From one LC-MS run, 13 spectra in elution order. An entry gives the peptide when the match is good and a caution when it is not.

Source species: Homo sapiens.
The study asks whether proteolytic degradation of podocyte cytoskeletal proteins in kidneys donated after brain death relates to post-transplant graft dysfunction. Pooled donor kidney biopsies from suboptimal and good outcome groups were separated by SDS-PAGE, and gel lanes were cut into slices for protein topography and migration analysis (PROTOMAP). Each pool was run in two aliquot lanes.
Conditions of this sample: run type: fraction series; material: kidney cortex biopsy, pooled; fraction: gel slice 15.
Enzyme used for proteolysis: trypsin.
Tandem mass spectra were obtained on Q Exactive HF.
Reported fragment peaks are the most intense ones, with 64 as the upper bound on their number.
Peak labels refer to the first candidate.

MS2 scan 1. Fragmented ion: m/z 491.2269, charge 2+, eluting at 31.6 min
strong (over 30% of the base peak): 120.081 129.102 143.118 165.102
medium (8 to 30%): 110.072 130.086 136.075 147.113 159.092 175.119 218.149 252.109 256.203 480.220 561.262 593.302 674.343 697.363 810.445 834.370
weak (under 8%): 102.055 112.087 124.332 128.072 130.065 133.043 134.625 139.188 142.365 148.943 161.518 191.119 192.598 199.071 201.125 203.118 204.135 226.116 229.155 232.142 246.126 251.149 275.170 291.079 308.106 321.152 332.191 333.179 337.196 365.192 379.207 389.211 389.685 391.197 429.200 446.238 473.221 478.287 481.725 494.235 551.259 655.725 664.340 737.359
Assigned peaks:
- 120.081: imm F
- 129.102: y1-18
- 130.086: y1-17
- 133.043: imm C(cam)
- 147.113: y1
- 201.125: y2-17
- 218.149: y2
- 275.170: y3
- 308.106: b2
- 389.211: y4
- 561.262: y5
- 674.343: y6
- 834.370: y7
Peptide: FC[Carbamidomethyl]LD[Carbamidomethyl]NGAK [60%]; or anything else [40%]

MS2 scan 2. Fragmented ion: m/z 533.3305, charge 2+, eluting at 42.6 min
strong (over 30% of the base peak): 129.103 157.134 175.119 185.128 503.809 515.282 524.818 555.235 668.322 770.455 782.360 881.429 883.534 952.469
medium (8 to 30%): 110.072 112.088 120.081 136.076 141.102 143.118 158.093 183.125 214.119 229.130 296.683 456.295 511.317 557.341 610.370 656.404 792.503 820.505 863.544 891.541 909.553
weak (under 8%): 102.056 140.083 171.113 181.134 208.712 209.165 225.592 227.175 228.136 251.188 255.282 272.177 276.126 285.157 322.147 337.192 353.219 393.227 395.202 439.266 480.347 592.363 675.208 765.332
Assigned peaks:
- 112.088: imm R-17
- 158.093: y1-17
- 175.119: y1
- 183.125: b1
- 229.130: y2-17
- 296.683: b5-18(2+)
- 393.227: b3-17
- 439.266: y4-17
- 456.295: y4
- 524.818: p-17(2+)
- 557.341: y5
- 592.363: b5-18
- 610.370: b5
- 656.404: y6
- 770.455: y7
- 820.505: b7
- 863.544: a8
- 883.534: y8
- 891.541: b8
Peptide: [Delta:H(2)C(2)]-RLNVTPLAR [90%]
Precursor mass error: +0.9 ppm; Share of listed intensity explained: 34%; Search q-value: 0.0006

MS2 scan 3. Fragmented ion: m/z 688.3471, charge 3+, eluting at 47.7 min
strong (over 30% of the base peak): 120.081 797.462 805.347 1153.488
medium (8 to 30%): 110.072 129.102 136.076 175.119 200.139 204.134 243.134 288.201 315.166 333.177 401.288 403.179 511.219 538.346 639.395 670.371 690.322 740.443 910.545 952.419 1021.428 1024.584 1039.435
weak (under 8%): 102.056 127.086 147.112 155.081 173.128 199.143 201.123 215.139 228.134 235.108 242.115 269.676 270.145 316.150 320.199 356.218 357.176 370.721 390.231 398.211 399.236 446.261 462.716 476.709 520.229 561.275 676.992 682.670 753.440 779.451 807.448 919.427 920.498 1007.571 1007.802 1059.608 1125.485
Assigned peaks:
- 102.056: imm E
- 110.072: imm H
- 120.081: imm F
- 127.086: a2
- 136.076: imm Y
- 155.081: b2
- 175.119: y1
- 200.139: int. NL-28
- 228.134: int. NL
- 235.108: int. FS
- 242.115: b3
- 269.676: y4(2+)
- 288.201: y2
- 315.166: int. SNL
- 320.199: y5(2+)
- 370.721: y6(2+)
- 390.231: y7-18(2+)
- 398.211: b4
- 399.236: y7(2+)
- 401.288: y3
- 403.179: b7(2+)
- 476.709: b8(2+)
- 511.219: b9-18(2+)
- 520.229: b9(2+)
- 538.346: y4
- 561.275: b5
- 639.395: y5
- 682.670: p-17(3+)
- 690.322: b6
- 740.443: y6
- 779.451: y7-18
- 797.462: y7
- 805.347: b7
- 910.545: y8
- 952.419: b8
- 1007.571: y9-17
- 1021.428: b9-18
- 1024.584: y9
- 1039.435: b9
- 1153.488: b10
Peptide: [Delta:H(2)C(2)]-AGSRYEDFSNLGTTHLLR [90%]
Precursor mass error: -1.8 ppm; Share of listed intensity explained: 81%; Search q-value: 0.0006

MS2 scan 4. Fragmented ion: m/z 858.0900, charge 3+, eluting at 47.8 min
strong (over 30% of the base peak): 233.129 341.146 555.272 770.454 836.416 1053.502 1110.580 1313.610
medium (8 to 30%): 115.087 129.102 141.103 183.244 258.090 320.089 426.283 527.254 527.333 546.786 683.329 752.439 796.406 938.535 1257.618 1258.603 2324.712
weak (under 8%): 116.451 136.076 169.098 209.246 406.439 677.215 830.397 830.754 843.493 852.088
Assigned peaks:
- 129.102: y1-18
- 136.076: imm Y
- 258.090: int. PC[Carbamidomethyl]
- 320.089: int. GDM[Oxidation]
- 341.146: int. PAGD
- 426.283: b4
- 527.254: y10(2+)
- 527.333: b5
- 546.786: b12-18(2+)
- 555.272: y5
- 683.329: y7
- 752.439: b8-18
- 770.454: b8
- 796.406: y8
- 938.535: b10
- 1053.502: y10
- 1110.580: b12
- 1257.618: b13
- 1313.610: y12
Peptide: GRIVTVGSPAGDM[Oxidation]PYPC[Carbamidomethyl]LGAYGTSK selected as M+2 [90%]
Share of listed intensity explained: 70%; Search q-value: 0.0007

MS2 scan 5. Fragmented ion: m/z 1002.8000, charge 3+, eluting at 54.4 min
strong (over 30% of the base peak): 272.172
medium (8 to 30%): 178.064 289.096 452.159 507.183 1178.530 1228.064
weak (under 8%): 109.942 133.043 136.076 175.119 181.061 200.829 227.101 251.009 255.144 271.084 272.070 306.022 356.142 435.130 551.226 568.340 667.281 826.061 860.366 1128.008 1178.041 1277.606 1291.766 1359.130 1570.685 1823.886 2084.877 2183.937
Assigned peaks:
- 133.043: a1
- 136.076: imm Y
- 175.119: y1
- 255.144: y2-17
- 271.084: b2-18
- 272.070: b2-17
- 272.172: y2
- 289.096: b2
- 435.130: b3-17
- 452.159: b3
- 551.226: b4
- 1178.041: y21(2+)
Peptide: C[Carbamidomethyl]QYVVTC[Carbamidomethyl]AGLYSDRISELSGC[Carbamidomethyl]TPDPR selected as M+2 [60%]; or anything else [40%]

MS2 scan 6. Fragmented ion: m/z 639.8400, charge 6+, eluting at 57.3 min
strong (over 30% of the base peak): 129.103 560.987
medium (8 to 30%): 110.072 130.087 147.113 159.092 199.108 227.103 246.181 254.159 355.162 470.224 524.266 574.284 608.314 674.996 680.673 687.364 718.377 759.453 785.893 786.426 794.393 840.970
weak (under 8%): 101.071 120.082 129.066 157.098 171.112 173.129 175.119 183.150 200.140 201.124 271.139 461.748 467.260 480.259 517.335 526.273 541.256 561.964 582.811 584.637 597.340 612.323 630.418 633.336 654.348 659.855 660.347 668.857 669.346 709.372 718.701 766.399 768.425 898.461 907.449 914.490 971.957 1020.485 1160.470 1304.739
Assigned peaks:
- 101.071: imm Q
- 110.072: imm H
- 129.103: y1-18
- 130.087: y1-17
- 147.113: y1
- 159.092: imm W
- 173.129: y3(2+)
- 183.150: a2
- 246.181: y2
- 355.162: int. PEQ
- 470.224: int. PTGVD
- 480.259: int. PRPE
- 517.335: y5
- 560.987: y14(3+)
- 561.964: b15(3+)
- 608.314: int. PRPEQ
- 630.418: y6
- 654.348: b6
- 759.453: y7
- 794.393: int. PRPEQW
- 840.970: y14(2+)
Peptide: IPEQSVLLLHAC[Carbamidomethyl]AHNPTGVDPRPEQWKEIATVVK selected as M+1 [45%]; or IPEQSVLLLHAC[Carbamidomethyl]AHN[Deamidated]PTGVDPRPEQWKEIATVVK [35%]; or anything else [20%]

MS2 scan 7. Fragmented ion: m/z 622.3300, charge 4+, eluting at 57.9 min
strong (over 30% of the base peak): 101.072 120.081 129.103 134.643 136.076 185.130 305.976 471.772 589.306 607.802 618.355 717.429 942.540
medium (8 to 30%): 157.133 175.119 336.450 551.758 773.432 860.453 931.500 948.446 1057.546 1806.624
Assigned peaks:
- 101.072: imm Q
- 120.081: imm F
- 175.119: y1
- 471.772: y8(2+)
- 618.355: y5
- 717.429: y6
- 942.540: y8
- 1057.546: y9
Peptide: TPQGWREVFVDIDPQVSDKLR selected as M+1 [90%]
Share of listed intensity explained: 41%; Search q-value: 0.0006

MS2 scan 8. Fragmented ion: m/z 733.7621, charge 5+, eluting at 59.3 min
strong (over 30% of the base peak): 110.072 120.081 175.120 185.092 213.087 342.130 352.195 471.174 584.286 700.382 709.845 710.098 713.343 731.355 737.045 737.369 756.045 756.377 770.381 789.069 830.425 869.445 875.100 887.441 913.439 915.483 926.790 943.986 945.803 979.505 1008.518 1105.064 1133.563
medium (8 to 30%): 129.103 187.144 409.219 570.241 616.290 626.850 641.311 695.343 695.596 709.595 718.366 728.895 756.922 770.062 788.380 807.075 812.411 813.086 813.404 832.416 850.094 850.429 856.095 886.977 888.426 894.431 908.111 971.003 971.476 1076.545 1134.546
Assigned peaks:
- 110.072: imm H
- 120.081: imm F
- 175.120: y1
- 185.092: int. PD-28
- 187.144: a2
- 213.087: int. PD
- 342.130: int. PDE
- 352.195: b3
- 471.174: int. PDEE
- 570.241: int. PDEEV
- 584.286: b5
- 626.850: y10(2+)
- 700.382: y11(2+)
- 713.343: b6-18
- 731.355: b6
- 737.045: y18(3+)
- 756.045: y19(3+)
- 756.377: y19(3+) isotope
- 756.922: y12(2+)
- 789.069: y20(3+)
- 812.411: b7-18
- 830.425: b7
- 875.100: y22(3+)
- 886.977: y14(2+)
- 913.439: y23(3+)
- 915.483: y15(2+)
- 945.803: y24(3+)
- 971.003: y16-17(2+)
- 979.505: y16(2+)
- 1008.518: y8-17
- 1076.545: y17(2+)
- 1105.064: y18(2+)
- 1133.563: y19(2+)
Peptide: TIHMTFVPDEEVGGH[Carbamidomethyl]QGMELFVQRPEFHALR [35%]; or TIHMTFVPD[Carbamidomethyl]EEVGGHQGMELFVQRPEFHALR [10%]; or TIHMTFVPDE[Carbamidomethyl]EVGGHQGMELFVQRPEFHALR [10%]; or TIHMTFVPDEE[Carbamidomethyl]VGGHQGMELFVQRPEFHALR [10%]; or anything else [35%]
Too few site-determining ions to place the modification firmly.

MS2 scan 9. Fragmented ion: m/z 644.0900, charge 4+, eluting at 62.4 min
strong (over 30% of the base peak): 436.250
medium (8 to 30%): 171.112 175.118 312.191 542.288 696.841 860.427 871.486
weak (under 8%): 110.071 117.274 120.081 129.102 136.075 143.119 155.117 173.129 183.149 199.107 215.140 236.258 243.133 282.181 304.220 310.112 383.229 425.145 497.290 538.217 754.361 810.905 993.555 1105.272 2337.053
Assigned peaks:
- 110.071: imm H
- 171.112: a2
- 175.118: y1
- 199.107: b2
- 215.140: int. EL-28
- 243.133: int. EL
- 282.181: int. PLA
- 310.112: int. DGH
- 312.191: b3
- 383.229: b4
- 436.250: y7(2+)
- 542.288: y9(2+)
- 696.841: y12(2+)
- 754.361: y13(2+)
- 810.905: y14(2+)
- 860.427: y15(2+)
- 871.486: y7
Peptide: TPLAVELEVLDGHDPDPGRLLC[Carbamidomethyl]R selected as M+1 [90%]
Share of listed intensity explained: 81%; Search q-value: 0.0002

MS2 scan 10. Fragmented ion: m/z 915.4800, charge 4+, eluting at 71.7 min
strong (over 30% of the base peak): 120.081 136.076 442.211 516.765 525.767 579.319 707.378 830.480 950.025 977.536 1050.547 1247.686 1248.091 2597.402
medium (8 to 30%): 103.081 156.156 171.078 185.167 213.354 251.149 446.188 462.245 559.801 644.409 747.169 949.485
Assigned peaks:
- 120.081: imm F
- 136.076: imm Y
- 251.149: b2
- 462.245: b4-18
- 516.765: b9-18(2+)
- 525.767: b9(2+)
- 579.319: b5
- 644.409: y5
- 707.378: b6
- 830.480: y6
- 949.485: b8
- 950.025: y16(2+)
- 1050.547: b9
- 1247.686: y10
Peptide: HLQTVQQNTIYTC[Carbamidomethyl]ATPLQEALAQAFWIDIKR selected as M+1 [90%]
Share of listed intensity explained: 66%; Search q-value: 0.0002

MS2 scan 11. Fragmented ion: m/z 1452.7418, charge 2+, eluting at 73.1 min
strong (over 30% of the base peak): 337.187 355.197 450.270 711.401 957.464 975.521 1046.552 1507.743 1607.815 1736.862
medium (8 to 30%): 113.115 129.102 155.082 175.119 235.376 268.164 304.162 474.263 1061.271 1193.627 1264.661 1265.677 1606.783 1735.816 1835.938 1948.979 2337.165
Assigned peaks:
- 155.082: b2
- 175.119: y1
- 268.164: b3
- 304.162: y2
- 337.187: b4-18
- 355.197: b4
- 450.270: b5-18
- 474.263: y4
- 711.401: b7
- 957.464: b9
- 975.521: y8
- 1046.552: y9
- 1193.627: y10
- 1264.661: y11
- 1507.743: y13
Peptide: [Delta:H(2)C(2)]-AGLSLKDMDLVEVNEAFAPQYLAVER [90%]
Precursor mass error: -1.7 ppm; Share of listed intensity explained: 70%; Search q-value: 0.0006

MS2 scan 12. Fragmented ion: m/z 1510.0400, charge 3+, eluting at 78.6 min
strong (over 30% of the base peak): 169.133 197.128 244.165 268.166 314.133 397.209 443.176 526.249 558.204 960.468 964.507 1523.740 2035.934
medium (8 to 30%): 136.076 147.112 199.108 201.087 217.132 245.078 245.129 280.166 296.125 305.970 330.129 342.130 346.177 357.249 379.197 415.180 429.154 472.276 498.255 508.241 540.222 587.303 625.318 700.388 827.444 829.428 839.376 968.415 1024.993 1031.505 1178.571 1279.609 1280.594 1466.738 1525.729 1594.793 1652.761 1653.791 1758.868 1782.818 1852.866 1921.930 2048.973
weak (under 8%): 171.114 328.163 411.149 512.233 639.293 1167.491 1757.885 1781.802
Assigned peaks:
- 136.076: imm Y
- 147.112: y1
- 171.114: int. VA
- 197.128: b2-18
- 199.108: int. PT
- 201.087: int. EA
- 217.132: int. PF-28
- 244.165: y2
- 245.078: int. DE
- 245.129: int. PF
- 268.166: int. PVA
- 296.125: int. DPT-18
- 314.133: int. DPT
- 328.163: int. PFT-18
- 330.129: int. EEA
- 342.130: int. DEP
- 346.177: int. PFT
- 357.249: y3
- 397.209: int. EPVA
- 443.176: int. PTDE
- 472.276: y4
- 526.249: int. PVAEE
- 587.303: y5
- 625.318: b6-18
- 639.293: int. PTDEPV
- 700.388: y6
- 827.444: b8
- 829.428: y7
- 960.468: y8
- 964.507: b9
- 1024.993: y18(2+)
- 1031.505: y9
- 1178.571: y10
- 1279.609: y11
- 1466.738: b13
- 1523.740: y13
- 1594.793: b14
- 1757.885: b15
- 1852.866: y16
- 2035.934: b17
- 2048.973: y18
Peptide: ITVEEALAHPYLEQYYDPTDEPVAEEPFTFAMELDDLPK selected as M+2 [95%]
Share of listed intensity explained: 76%; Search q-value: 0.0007

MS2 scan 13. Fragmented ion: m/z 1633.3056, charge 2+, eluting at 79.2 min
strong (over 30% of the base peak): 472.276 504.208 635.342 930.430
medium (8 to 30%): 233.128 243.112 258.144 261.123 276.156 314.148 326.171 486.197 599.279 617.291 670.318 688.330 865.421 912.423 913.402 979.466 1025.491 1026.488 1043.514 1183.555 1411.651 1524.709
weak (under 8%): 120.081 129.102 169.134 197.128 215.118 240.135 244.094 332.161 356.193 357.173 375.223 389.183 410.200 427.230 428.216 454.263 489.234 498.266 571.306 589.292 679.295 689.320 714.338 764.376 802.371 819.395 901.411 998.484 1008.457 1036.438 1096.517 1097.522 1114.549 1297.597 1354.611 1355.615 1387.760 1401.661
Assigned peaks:
- 120.081: imm F
- 129.102: y1-18
- 169.134: int. PV-28
- 197.128: int. PV
- 233.128: a2
- 243.112: b2-18
- 244.094: int. AGD
- 258.144: y2-18
- 261.123: b2
- 276.156: y2
- 314.148: b3-18
- 326.171: int. PVE
- 332.161: b3
- 356.193: int. NQL
- 357.173: int. AGDI
- 375.223: y3
- 389.183: b4
- 427.230: int. IANQ
- 454.263: y4-18
- 472.276: y4
- 486.197: b5-18
- 489.234: int. EYPV
- 504.208: b5
- 589.292: a6
- 599.279: b6-18
- 617.291: b6
- 635.342: y5
- 670.318: b7-18
- 688.330: b7
- 764.376: y6
- 802.371: b8
- 865.421: y7
- 912.423: b9-18
- 913.402: b9-17
- 930.430: b9
- 979.466: y8
- 1025.491: b10-18
- 1026.488: b10-17
- 1043.514: b10
- 1097.522: b11-17
- 1114.549: b11
- 1183.555: y10
- 1297.597: y11
- 1354.611: y12
- 1355.615: y12 isotope
- 1401.661: b14
- 1411.651: y13
- 1524.709: y14
Peptide: [Acetyl]-AFAGDIANQLATDAVQILGGNGFNTEYPVEK [85%]; or anything else [15%]
Precursor mass error: +0.8 ppm; Share of listed intensity explained: 94%; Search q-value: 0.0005